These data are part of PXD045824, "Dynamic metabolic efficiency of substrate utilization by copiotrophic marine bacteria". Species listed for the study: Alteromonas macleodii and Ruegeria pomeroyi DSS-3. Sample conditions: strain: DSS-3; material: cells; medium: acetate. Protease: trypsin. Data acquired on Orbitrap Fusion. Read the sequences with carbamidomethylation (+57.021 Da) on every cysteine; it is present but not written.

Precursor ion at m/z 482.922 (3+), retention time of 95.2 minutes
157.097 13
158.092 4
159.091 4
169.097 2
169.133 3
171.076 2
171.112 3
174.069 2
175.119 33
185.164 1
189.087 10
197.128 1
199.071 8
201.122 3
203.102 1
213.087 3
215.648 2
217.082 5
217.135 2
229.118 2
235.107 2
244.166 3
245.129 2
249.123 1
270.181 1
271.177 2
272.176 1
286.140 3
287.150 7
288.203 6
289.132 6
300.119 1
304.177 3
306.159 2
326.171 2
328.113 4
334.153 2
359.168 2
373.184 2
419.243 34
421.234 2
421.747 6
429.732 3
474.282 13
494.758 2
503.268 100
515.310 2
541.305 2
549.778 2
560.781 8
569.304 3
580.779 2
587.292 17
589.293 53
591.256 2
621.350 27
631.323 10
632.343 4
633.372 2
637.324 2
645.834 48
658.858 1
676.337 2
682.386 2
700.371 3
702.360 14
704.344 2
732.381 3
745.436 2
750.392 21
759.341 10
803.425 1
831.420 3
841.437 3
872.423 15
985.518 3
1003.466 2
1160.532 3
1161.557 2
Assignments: 157.10 [b2], 158.09 [y1-NH3], 169.10 [internal AP], 171.11 [internal IG], 175.12 [y1], 201.12 [internal DI-CO], 213.09 [internal PD], 229.12 [internal DI], 270.18 [b3], 286.14 [internal IGD], 289.13 [y2-NH3], 304.18 [internal FR], 306.16 [y2], 326.17 [internal PDI], 419.24 [y3], 429.73 [y7^2], 494.76 [y8-NH3^2], 503.27 [y8^2], 560.78 [y9^2], 580.78 [y10-NH3^2], 589.29 [b6], 631.32 [y5], 637.32 [y11-NH3^2], 645.83 [y11^2], 702.36 [y6], 841.44 [y7-NH3]
Peptide matches:
* GVIGDFRAPDIMR [high]
Molecular formula: C63H103N19O18S | Monoisotopic mass: 1445.7449 Da | Intensity explained: 61% | Cleavages seen: 10 of 12 | Source protein: Kynureninase (kynU, Q5LPM4) | Position in protein: 348-360 | Observed mass: 1445.744 Da | Order taken from the database: G1-V2, P9-D10